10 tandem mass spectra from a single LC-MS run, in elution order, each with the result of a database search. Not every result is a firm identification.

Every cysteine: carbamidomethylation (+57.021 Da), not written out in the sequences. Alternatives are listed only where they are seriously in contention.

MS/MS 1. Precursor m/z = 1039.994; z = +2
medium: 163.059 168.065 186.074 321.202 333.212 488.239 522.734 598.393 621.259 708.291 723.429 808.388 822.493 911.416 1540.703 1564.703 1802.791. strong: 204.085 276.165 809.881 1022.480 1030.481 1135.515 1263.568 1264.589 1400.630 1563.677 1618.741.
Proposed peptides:
1. LSQSVYHGASSEGSLSPDTR picked at isotope +1 (confidence 90%)
Modifications: none; Formula: C86H136N26O34; Explained intensity: 42%
Fragment assignments: y2 (276.165), y4 (488.239), y11 (1135.515), y13 (1263.568), y14 (1400.630), y15 (1563.677), b10 (1030.481), b18 (1802.791)

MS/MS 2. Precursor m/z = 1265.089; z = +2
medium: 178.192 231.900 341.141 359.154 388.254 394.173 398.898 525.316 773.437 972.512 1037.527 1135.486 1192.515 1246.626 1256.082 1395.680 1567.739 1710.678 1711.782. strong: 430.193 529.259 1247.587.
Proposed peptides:
1. PSSSAVSTTGSGDTEQTYTFHGALK (confidence 90%)
Modifications: none; Formula: C107H165N29O42; Explained intensity: 55%
Fragment assignments: y4 (388.254), y5 (525.316), y7 (773.437), y9 (1037.527), y12 (1395.680), y14 (1567.739), y16 (1711.782), b4 (359.154), b5 (430.193), b6 (529.259), b23^2 (1135.486), b4-H2O (341.141), parent-H2O^2 (1256.082)

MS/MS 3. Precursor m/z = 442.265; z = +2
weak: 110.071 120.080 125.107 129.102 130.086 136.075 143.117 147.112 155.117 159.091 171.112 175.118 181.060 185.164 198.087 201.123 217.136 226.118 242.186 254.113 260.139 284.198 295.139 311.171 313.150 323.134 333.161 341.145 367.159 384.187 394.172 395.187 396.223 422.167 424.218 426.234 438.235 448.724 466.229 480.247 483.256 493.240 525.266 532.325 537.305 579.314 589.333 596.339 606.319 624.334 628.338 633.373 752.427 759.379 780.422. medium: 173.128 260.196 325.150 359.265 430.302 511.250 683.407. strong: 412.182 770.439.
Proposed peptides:
1. LSD[Dehydrated]GVAVLK (confidence 85%)
2. anything else (confidence 15%)
Modifications: dehydration on D3; Formula: C40H70N10O12; Explained intensity: 57%
Fragment assignments: y1 (147.112), y2 (260.196), y3 (359.265), y4 (430.302), y7 (683.407), y8 (770.439), b2 (201.123), b6 (525.266), b7 (624.334), y1-H2O (129.102), y1-NH3 (130.086), y2-H2O (242.186), y8-H2O (752.427), b7-H2O (606.319), a2 (173.128), a7 (596.339), int VA-CO (143.117), int VA (171.112), int D[Dehydrated]GV (254.113), int AVL (284.198), int D[Dehydrated]GVA (325.150), int SD[Dehydrated]GV (341.145)

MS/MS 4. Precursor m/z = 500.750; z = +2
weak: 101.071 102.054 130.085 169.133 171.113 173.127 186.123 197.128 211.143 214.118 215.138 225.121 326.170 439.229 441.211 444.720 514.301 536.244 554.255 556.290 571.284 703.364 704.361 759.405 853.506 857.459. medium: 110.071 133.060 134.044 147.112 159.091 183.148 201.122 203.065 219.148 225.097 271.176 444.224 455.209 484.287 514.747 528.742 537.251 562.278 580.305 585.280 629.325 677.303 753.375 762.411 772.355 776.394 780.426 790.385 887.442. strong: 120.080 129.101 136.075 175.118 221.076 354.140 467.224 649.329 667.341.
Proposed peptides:
1. SHEILSISD (confidence 99%)
Modifications: none; Formula: C42H69N11O17; Explained intensity: 40%
Fragment assignments: y1 (134.044), y2 (221.076), y7 (776.394), b2 (225.097), b3 (354.140), b4 (467.224), b5 (580.305), b6 (667.341), b7 (780.426), y2-H2O (203.065), b6-H2O (649.329), b7-H2O (762.411), a4 (439.229), Imm-E (102.054), Imm-H (110.071)

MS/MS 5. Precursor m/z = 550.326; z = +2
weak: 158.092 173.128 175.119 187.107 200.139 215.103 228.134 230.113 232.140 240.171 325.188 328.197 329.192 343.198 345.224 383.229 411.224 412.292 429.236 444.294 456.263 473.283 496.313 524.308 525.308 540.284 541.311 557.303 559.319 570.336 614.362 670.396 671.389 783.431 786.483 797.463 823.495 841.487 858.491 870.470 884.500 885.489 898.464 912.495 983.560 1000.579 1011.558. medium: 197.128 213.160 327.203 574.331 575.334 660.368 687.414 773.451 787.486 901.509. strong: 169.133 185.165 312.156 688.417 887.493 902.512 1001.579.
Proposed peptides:
1. VINITS[Formyl]VLGR (confidence 90%)
Modifications: formylation on S6; Formula: C48H86N14O15; Explained intensity: 27%
Fragment assignments: y1 (175.119), y2 (232.140), y3 (345.224), y4 (444.294), y5 (559.319), y6 (660.368), y7 (773.451), y8 (887.493), y9 (1000.579), b2 (213.160), b3 (327.203), y1-NH3 (158.092), y3-NH3 (328.197), y5-H2O (541.311), y8-NH3 (870.470), y9-NH3 (983.560), b5-NH3 (524.308), a2 (185.165), int ITS[Formyl]V (429.236)

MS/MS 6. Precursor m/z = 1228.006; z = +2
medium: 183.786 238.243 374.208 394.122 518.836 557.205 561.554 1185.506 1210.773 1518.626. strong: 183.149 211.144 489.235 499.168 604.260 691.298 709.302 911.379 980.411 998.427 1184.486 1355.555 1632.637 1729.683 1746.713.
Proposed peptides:
1. LLD[Dehydrated]DHDYGSWGNYNNPLYDDS (confidence 15%)
2. LLDD[Dehydrated]HDYGSWGNYNNPLYDDS (confidence 15%)
3. LLDDHD[Dehydrated]YGSWGNYNNPLYDDS (confidence 15%)
4. anything else (confidence 55%)
Fragment assignments for the first candidate: y4 (499.168), y6 (709.302), b6 (691.298), b8 (911.379), b9 (998.427), b10 (1184.486), b12 (1355.555), b13 (1518.626), b15 (1746.713), b9-H2O (980.411), b15-NH3 (1729.683), int PL-CO (183.149), int PL (211.144), int PLY (374.208), int YDD (394.122), int PLYD (489.235), int PLYDD (604.260)

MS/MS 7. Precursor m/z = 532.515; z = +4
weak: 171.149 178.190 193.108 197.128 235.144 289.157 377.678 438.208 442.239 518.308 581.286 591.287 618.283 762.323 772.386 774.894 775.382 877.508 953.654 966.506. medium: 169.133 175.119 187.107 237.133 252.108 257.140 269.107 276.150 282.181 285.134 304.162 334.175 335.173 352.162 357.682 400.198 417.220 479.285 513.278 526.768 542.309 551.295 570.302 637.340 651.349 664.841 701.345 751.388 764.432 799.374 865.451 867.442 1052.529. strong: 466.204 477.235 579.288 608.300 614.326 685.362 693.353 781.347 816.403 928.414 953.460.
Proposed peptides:
1. DVHNIYGLYVHMATAD[Dehydrated]GLR (confidence 85%)
2. anything else (confidence 15%)
Modifications: dehydration on D16; Formula: C95H143N27O27S; Explained intensity: 65%
Fragment assignments: y1 (175.119), y4 (442.239), y5 (513.278), y5^2 (257.140), y6 (614.326), y7 (685.362), y8 (816.403), y9 (953.460), y9^2 (477.235), y10 (1052.529), y10^2 (526.768), y11^2 (608.300), y12^2 (664.841), y13^2 (693.353), b3 (352.162), b4 (466.204), b5 (579.288), b7 (799.374), a2 (187.107), a4 (438.208), a5 (551.295), int VH (237.133), int HN (252.108), int HM (269.107), int IYG (334.175), int YVH (400.198)

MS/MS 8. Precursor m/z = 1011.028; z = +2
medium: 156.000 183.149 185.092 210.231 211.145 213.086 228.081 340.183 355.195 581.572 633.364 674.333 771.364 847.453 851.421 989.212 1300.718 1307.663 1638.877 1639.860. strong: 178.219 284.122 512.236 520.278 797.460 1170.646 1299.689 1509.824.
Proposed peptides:
1. APDVEPLEPTLSNIIEQR (confidence 90%)
Modifications: none; Formula: C88H145N23O31; Explained intensity: 52%
Fragment assignments: y10 (1170.646), y11 (1299.689), y13 (1509.824), y14 (1638.877), b3 (284.122), b5 (512.236), b8 (851.421), int PL-CO (183.149), int PD-CO (185.092), int PL (211.145), int PD (213.086)

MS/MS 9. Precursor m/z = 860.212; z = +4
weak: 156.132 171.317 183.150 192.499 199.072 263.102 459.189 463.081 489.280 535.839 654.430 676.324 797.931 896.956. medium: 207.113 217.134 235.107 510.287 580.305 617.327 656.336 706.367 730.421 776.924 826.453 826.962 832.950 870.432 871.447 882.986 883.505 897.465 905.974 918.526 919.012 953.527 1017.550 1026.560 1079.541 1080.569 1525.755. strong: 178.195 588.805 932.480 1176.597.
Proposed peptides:
1. KLPPLPS[Formyl]LTSQPHQVLASEPIPFSDLQQVSR (confidence 15%)
2. KLPPLPSLTS[Formyl]QPHQVLASEPIPFSDLQQVSR (confidence 15%)
3. KLPPLPSLT[Formyl]SQPHQVLASEPIPFSDLQQVSR (confidence 5%)
4. anything else (confidence 65%)
Fragment assignments for the first candidate: y4 (489.280), y5 (617.327), y6 (730.421), y8 (932.480), y9 (1079.541), y10 (1176.597), y10^2 (588.805), b14^2 (776.924), b15^2 (826.453), b17^2 (918.526), b19^2 (1026.560), b18-NH3^2 (953.527), b19-H2O^2 (1017.550), int FS-CO (207.113), int FS (235.107), b15^2+i (826.962)

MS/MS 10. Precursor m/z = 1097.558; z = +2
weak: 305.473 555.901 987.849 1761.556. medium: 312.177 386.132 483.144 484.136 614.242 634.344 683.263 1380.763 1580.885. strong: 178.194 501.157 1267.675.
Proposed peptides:
1. [Formyl]-NNEDISIIPPLFTVSVDHR (confidence 35%)
2. anything else (confidence 65%)
Fragment assignments: y2 (312.177), y11 (1267.675), y11^2 (634.344), y12 (1380.763), y14 (1580.885), b3 (386.132), b4 (501.157), b5 (614.242), b4-H2O (483.144), b4-NH3 (484.136), b6-H2O (683.263)

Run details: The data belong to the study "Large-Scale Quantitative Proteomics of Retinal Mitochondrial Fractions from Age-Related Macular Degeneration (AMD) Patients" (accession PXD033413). Taxonomy: Homo sapiens. The sample: material: retinal pigment epithelium, organelle-enriched fraction; clinical group: early AMD (Minnesota Grading System stage 2). Proteolytic enzyme: trypsin. Acquisition was done on Orbitrap Fusion Lumos.